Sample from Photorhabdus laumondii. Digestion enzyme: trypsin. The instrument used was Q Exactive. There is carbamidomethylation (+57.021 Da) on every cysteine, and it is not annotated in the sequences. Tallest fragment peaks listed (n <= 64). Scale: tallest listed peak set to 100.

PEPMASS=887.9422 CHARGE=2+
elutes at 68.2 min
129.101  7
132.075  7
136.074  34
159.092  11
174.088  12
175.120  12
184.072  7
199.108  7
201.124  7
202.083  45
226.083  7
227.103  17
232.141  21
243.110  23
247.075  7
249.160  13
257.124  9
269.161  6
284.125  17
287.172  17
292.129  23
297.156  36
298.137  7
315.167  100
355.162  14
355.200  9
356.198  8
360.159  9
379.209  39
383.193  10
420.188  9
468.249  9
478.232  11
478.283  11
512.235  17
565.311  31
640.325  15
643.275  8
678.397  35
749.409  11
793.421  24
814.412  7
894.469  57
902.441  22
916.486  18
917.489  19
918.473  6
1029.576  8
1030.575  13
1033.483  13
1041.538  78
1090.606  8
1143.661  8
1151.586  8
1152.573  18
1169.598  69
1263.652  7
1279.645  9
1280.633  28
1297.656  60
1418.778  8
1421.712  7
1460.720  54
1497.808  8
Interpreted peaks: 175.12 -> y(1) +R; 232.14 -> y(2) +G; 379.21 -> y(3) +F; 478.28 -> y(4) +V; 565.31 -> y(5) +S; 678.40 -> y(6) +L; 793.42 -> y(7) +D; 894.47 -> y(8) +T; 1041.54 -> y(9) +F; 1169.60 -> y(10) +Q; 1460.72 -> y(12) +YQ; 202.08 -> b(2) +NS; 315.17 -> b(3) +L; 478.23 -> b(4) +Y; 1151.59 -> y(10)-H2O; 1152.57 -> y(10)-NH3; 1280.63 -> y(11)-NH3; 640.33 -> y(11)-H2O^2+; 184.07 -> b(2)-H2O; 297.16 -> b(3)-H2O; 298.14 -> b(3)-NH3; 174.09 -> a(2); 287.17 -> a(3); 201.12 -> internal SL; 257.12 -> internal QQ; 292.13 -> internal YQ; 420.19 -> internal YQQ; 136.07 -> Y immonium
Sequence: NSLYQQFTDLSVFGR (secure)
Backbone bonds with an ion: 13 of 14
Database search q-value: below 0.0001
Protein: tRNA uridine(34) hydroxylase (trhO, Q7N5W3)
Protein's organism: Photorhabdus laumondii
Measured neutral mass: 1773.870 Da
Order not shown by the fragments: N1-S2